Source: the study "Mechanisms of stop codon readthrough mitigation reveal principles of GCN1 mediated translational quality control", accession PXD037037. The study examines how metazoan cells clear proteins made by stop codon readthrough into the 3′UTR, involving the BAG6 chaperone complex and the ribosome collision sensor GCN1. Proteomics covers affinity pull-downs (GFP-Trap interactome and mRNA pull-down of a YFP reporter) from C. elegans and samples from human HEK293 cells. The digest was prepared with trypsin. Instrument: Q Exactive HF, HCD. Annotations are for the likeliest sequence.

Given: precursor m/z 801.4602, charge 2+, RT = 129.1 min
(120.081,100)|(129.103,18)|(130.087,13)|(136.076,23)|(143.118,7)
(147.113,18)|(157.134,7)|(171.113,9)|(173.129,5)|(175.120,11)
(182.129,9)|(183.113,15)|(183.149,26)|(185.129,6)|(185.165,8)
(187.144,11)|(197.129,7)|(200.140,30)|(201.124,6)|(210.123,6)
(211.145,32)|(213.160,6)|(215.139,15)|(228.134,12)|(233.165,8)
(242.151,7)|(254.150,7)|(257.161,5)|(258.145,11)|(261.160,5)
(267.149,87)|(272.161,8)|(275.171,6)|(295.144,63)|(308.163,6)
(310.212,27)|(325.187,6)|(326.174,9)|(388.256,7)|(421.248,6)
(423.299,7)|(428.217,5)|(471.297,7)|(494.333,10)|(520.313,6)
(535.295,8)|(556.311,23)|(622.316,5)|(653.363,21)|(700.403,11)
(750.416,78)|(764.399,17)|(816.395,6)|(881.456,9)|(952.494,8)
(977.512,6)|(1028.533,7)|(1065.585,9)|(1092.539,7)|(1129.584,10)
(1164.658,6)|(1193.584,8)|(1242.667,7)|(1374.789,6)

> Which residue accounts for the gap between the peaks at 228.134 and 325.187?
The difference is 97.053, which corresponds to proline (P), residue mass 97.053.

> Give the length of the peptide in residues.
It has 15 residues.

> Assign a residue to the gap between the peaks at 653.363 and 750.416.
Observed difference: 97.053. Matching residue: proline (P). Residue mass: 97.053.

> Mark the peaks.
147.113 (y1+ +K); 275.171 (y2+ +Q); 556.311 (y5+ +PPS); 653.363 (y6+ +P); 750.416 (y7+ +P); 881.456 (y8+ +M); 952.494 (y9+ +A); 1065.585 (y10+ +I); 1164.658 (y11+ +V); 1374.789 (y13+ +PI); 228.134 (b2+ +QV); 325.187 (b3+ +P); 129.103 (y1-H2O+); 130.087 (y1-NH3+); 257.161 (y2-H2O+); 258.145 (y2-NH3+); 210.123 (b2-H2O+); 308.163 (b3-NH3+); 421.248 (b4-NH3+); 520.313 (b5-NH3+); 200.140 (a2+); 310.212 (internal VPI); 423.299 (internal PIVI); 494.333 (internal PIVIA)

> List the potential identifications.
QVPIVIAMPPPPSQK
ID confidence: confident
Probably co-isolated: FFLTDNVTQM(+15.99)LQK (2+, m/z 800.91): 295.144 (b2+); 388.256 (y3+); 535.295 (y4+); 764.399 (y6+); 977.512 (y8+); 1092.539 (y9+); 1193.584 (y10+)